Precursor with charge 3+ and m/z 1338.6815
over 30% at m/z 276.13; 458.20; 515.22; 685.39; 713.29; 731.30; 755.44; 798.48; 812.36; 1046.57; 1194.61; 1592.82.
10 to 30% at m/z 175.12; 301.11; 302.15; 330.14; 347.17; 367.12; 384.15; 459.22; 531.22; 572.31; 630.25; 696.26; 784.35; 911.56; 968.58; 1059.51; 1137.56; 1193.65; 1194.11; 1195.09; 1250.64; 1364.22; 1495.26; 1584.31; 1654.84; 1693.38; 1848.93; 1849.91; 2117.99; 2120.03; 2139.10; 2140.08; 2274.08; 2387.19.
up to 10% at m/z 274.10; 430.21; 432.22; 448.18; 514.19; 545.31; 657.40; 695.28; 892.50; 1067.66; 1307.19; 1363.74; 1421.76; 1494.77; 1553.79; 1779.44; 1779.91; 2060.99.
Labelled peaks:
175.12 y1 +R
432.22 y3 +QE
545.31 y4 +L
755.44 y6 +PL
892.50 y7 +H
1046.57 y9 +PG
1193.65 y10 +F
1553.79 y13 +C(+57.02)SL
1654.84 y14 +T
1848.93 y16 +GH
2060.99 y18 +PD
2117.99 y19 +G
1059.51 y19^2
2274.08 y21 +GV
1137.56 y21^2
2387.19 y22 +L
1194.11 y22^2
1250.64 y23^2 +I
1307.19 y24^2 +L
1363.74 y25^2 +L
1494.77 y27^2 +FD
1592.82 y29^2 +PV
330.14 b3 +(-17.03)-QAF
458.20 b4 +Q
515.22 b5 +G
630.25 b6 +D
731.30 b7 +T
1584.31 y29-NH3^2
713.29 b7-H2O
812.36 b8-H2O
1779.91 b17-H2O
302.15 a3
430.21 a4
274.10 int GDT
276.13 int FQ
301.11 int QGD
347.17 int AFQ
448.18 int FQGD
572.31 int PVFDL
685.39 int PVFDLL
1194.61 y22^2+i
1495.26 y27^2+i
Plausible peptides: {"(-17.03)-QAFQGDTVPVFDLLILGVGPDGHTC(+57.02)SLFPGHPLLQER": "very high"}
Modifications: cyclisation to pyroglutamate on the N-terminus and carbamidomethylation on C25
Calculated monoisotopic mass: 4013.0146 Da
Intensity explained: 78%
Cleavages seen: 24 of 36
Residues whose order the peaks leave open: Q1-F3, P9-V10, F11-D12, G17-V18, P20-D21, G22-H23, C25-L27, P29-G30, P32-L33, Q35-E36

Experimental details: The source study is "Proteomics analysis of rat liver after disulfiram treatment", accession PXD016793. The sample comes from Rattus norvegicus. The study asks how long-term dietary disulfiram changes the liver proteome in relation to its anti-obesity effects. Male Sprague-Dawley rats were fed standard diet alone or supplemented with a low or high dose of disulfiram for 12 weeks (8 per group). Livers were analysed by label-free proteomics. Recorded for this sample: strain: Sprague-Dawley; material: liver; treatment: disulfiram; dose: 100 mg/kg body weight; medium: standard diet; time: 12 weeks. Enzyme: trypsin. MS instrument: Q Exactive | fragmentation: HCD.